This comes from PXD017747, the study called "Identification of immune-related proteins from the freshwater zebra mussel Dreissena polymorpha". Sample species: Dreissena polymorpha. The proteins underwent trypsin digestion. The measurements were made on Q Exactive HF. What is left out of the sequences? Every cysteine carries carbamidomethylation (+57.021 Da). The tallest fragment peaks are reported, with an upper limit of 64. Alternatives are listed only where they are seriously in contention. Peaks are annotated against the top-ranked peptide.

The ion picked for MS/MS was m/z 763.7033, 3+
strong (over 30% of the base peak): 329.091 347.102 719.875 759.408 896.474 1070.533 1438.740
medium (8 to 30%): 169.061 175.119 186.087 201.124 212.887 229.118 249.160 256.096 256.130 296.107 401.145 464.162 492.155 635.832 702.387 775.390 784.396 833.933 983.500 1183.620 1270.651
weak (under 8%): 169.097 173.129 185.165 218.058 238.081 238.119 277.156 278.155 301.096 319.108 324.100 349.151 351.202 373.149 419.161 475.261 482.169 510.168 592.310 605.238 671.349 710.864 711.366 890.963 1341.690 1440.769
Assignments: 175.12 y1+; 475.26 y4+; 702.39 y6+; 759.41 y7+; 896.47 y8+; 983.50 y9+; 1070.53 y10+; 1183.62 y11+; 592.31 y11++; 1270.65 y12+; 635.83 y12++; 1341.69 y13+; 671.35 y13++; 1438.74 y14+; 719.88 y14++; 784.40 y15++; 833.93 y16++; 347.10 b3+; 510.17 b4+; 710.86 y14-H2O++; 711.37 y14-NH3++; 775.39 y15-H2O++; 169.06 b2-H2O+; 329.09 b3-H2O+; 492.16 b4-H2O+; 605.24 b5-H2O+; 319.11 a3+; 482.17 a4+; 169.10 int. PA; 173.13 int. SL-CO; 201.12 int. SL; 218.06 int. GC; 229.12 int. VE; 238.12 int. PAS-H2O; 249.16 int. YI-CO; 256.13 int. PAS; 277.16 int. YI; 296.11 int. CY-CO; 324.10 int. CY
Peptide: EGCYIVEPASLSSHGNLSNVR
Est. probability: 99%
Runners-up: -
Mods: only the fixed ones
Mass error: +1.1 ppm
Share of listed intensity explained: 85%
Backbone bonds with an ion: 15 of 20